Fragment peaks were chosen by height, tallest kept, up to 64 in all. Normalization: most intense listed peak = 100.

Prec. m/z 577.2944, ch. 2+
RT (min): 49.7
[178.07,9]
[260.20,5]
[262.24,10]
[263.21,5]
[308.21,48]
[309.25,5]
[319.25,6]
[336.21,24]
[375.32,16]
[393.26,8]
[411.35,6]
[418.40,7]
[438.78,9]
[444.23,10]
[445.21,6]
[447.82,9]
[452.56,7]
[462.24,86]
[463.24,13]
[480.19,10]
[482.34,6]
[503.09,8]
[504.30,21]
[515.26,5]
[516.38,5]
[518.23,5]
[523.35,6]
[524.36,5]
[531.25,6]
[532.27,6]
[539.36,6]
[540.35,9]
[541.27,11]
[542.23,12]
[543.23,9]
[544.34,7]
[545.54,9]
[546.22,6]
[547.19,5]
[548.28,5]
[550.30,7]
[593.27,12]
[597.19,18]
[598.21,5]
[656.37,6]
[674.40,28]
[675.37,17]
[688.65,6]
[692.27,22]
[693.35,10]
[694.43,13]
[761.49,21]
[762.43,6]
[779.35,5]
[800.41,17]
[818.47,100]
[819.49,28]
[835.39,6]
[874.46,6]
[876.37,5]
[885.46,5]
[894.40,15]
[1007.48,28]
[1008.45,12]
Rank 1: [Carbamidomethyl]-DYGSLVSLSR
ID confidence: about even
Competing matches: D[Carbamidomethyl]YGSLVSLSR [less likely]
Precursor neutral mass: 1152.574 Da
Marked peaks (best match): y_2+ at 262.24; y_3+ at 375.32; y_4+ at 462.24; y_6+ at 674.40; y_7+ at 761.49; y_8+ at 818.47; b_2+ at 336.21; b_3+ at 393.26; b_4+ at 480.19; b_5+ at 593.27; b_6+ at 692.27; b_7+ at 779.35; y_4-H2O+ at 444.23; y_6-H2O+ at 656.37; b_8-H2O+ at 874.46; a_2+ at 308.21; y_4+ M+1 at 463.24; b_6+ M+1 at 693.35; y_7+ M+1 at 762.43; y_8+ M+1 at 819.49

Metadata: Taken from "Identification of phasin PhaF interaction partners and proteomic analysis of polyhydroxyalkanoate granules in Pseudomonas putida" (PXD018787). Organism(s): Pseudomonas putida KT2440. Recorded for this sample: strain: KT2440; material: PHA granules; medium: M63 nitrogen-limited minimal medium with 15 mM sodium octanoate; time: 24 hours; extract: sucrose gradient granule isolation. The protein sample was treated with trypsin for digestion. MS instrument: LTQ Orbitrap Velos | fragmentation: CID. Fragment m/z values are accurate only to about 0.5.